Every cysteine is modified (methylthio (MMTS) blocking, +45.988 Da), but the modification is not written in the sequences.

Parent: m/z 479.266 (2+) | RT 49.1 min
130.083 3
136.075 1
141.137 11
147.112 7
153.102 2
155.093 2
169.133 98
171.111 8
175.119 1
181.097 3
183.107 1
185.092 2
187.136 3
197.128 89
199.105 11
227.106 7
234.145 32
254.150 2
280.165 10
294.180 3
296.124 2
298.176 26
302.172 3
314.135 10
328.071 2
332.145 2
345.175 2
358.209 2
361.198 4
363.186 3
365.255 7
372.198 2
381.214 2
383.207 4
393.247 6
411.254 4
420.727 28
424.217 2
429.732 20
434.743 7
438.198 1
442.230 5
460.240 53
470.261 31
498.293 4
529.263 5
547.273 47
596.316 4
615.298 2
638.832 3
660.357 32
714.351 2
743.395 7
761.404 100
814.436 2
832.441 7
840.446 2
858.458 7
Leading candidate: [+26.0157]-VATLSPESK (leaning, 75%); else something unlisted (doubtful, 25%)
Neutral mass: 956.517 Da
Assignments:
ion	m/z
y7	761.404
a2	169.133
b2	197.128
y4	460.240
y5	547.273
y2	234.145
y6	660.357
p-H2O(2+)	470.261
b3	298.176
internal SPE	314.135
b3-H2O	280.165
y7-H2O	743.395
y1	147.112
y8	832.441
b4-H2O	393.247
y5-H2O	529.263
y4-H2O	442.230
b5	498.293
internal TLS	302.172
y3	363.186
y3-H2O	345.175
internal SPE-H2O	296.124
internal SP	185.092
y8-H2O	814.436
y7-H2O(2+)	372.198

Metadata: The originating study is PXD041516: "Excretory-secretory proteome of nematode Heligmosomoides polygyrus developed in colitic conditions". Biological source: Heligmosomoides polygyrus bakeri. Sample details: material: excretory-secretory products; time: L4 stage (6 days post infection). The sample was digested using trypsin. What were the spectra measured on? LTQ Orbitrap Elite.